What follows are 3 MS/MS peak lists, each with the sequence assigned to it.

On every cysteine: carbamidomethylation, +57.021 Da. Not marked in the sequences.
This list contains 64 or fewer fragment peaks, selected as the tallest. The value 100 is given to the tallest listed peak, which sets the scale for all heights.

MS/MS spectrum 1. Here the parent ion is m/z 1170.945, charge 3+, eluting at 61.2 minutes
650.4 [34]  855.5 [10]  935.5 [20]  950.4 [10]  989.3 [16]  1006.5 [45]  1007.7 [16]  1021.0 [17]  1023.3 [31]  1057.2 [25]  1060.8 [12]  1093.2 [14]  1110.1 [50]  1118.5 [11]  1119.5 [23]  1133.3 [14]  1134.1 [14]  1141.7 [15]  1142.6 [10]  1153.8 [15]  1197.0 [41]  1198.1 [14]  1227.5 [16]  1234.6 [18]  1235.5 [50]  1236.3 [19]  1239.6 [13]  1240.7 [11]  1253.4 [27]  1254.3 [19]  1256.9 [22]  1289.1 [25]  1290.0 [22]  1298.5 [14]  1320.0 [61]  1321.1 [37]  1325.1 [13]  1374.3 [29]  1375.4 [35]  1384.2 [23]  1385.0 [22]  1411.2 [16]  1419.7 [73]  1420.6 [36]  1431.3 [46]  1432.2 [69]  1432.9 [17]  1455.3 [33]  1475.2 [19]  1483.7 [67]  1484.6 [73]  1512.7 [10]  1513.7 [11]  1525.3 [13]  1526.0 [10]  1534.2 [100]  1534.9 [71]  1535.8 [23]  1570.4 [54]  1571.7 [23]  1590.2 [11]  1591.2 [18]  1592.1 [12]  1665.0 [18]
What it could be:
#1 IAFITGAAQGIGEAVARTLASQGAHIAAVDYNPEK, fairly high, 90%
Ion assignments: {"y5": 650.4, "y8": 935.5, "y30 3+ or y9-NH3": 989.3, "y9": 1006.5, "y9 M+1": 1007.7, "y19 2+": 1021.0, "y31 3+": 1023.3, "y32 3+": 1060.8, "y10": 1119.5, "y22 2+": 1141.7, "b25 2+": 1197.0, "y24 2+": 1234.6, "y11-NH3": 1239.6, "y11-NH3 M+1": 1240.7, "b26 2+": 1253.4, "y11": 1256.9, "b27 2+": 1289.1, "y26 2+": 1320.0, "y28 2+": 1419.7, "b30 2+": 1431.3, "y30 2+": 1483.7, "y14": 1512.7, "y14 M+1": 1513.7, "y31 2+": 1534.2, "y32 2+": 1590.2}

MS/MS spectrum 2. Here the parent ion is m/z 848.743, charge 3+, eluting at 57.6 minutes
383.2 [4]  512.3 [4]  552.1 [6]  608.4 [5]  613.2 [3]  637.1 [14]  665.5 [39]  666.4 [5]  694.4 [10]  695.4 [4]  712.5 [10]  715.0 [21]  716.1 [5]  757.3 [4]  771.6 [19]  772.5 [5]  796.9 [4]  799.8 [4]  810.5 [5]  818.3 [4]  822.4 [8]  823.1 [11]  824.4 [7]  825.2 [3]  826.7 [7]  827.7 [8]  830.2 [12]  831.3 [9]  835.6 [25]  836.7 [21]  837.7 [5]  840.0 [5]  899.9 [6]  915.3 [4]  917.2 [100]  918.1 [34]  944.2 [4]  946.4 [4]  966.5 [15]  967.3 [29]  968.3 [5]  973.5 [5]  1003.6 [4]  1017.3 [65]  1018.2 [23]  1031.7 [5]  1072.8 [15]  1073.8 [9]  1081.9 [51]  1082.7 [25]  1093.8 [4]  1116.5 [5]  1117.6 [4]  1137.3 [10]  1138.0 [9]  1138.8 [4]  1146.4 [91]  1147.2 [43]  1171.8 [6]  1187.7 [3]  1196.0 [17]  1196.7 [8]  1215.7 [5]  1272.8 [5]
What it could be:
#1 GPVEETVYQLVGGLRSGMGYCGSK, high, 99%
Ion assignments: {"b4": 383.2, "b5": 512.3, "b6": 613.2, "y12 2+ or b12 2+": 637.1, "y13 2+ or b13 2+": 665.5, "b7-H2O": 694.4, "b7-H2O M+1": 695.4, "b7": 712.5, "y14 2+": 715.0, "y15 2+": 771.6, "b15 2+": 799.8, "y23 3+": 830.2, "y16 2+": 835.6, "y17 2+": 917.2, "y9": 946.4, "b9": 1003.6, "y19 2+": 1017.3, "y20 2+": 1081.9, "b10": 1116.5, "b10 M+1": 1117.6, "y21-H2O 2+": 1137.3, "y21 2+": 1146.4, "y22 2+": 1196.0}

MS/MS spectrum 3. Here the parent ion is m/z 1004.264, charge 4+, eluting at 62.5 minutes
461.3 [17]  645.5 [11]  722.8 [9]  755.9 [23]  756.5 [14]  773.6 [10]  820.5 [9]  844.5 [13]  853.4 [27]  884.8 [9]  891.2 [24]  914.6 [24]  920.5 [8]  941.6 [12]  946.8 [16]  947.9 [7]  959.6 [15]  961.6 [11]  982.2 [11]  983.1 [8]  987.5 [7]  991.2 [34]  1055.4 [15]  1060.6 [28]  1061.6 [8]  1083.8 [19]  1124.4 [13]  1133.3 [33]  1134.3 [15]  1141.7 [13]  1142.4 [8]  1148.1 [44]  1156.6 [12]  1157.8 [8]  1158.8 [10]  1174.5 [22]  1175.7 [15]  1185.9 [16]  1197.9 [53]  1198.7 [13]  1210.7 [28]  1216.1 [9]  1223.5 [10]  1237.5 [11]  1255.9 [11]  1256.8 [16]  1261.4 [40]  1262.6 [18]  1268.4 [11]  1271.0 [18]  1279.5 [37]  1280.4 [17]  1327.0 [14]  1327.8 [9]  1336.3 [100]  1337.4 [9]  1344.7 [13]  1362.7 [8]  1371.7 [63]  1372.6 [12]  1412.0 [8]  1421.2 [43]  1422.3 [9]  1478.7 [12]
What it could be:
#1 VIGVGGGGNNAVNRMIENEVQGVEYIAVNTDAQALNLSK, high, 99%
Ion assignments: {"y4": 461.3, "y6": 645.5, "y7-NH3": 756.5, "y7": 773.6, "y8": 844.5, "b19 2+ or y9-H2O": 941.6, "y9": 959.6, "b20-H2O 2+": 982.2, "b20 2+": 991.2, "b21 2+": 1055.4, "y10": 1060.6, "y10 M+1": 1061.6, "b22 2+": 1083.8, "b23 2+": 1133.3, "y11-H2O": 1156.6, "y11": 1174.5, "b24 2+": 1197.9, "y35 3+": 1216.1, "b25 2+": 1279.5, "y13": 1344.7, "b27 2+": 1371.7, "b28-H2O 2+": 1412.0}

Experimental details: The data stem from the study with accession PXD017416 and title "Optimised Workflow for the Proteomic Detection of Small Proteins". Organism: Bacillus subtilis subsp. subtilis str. 168. Experimental condition: strain: 168 trp+; material: cells (intracellular proteins); extract: Lys-C digest; method: LTQ Orbitrap Elite, CID. Ions fragmented via CID. MS2 resolution: low (0.5 m/z tolerance).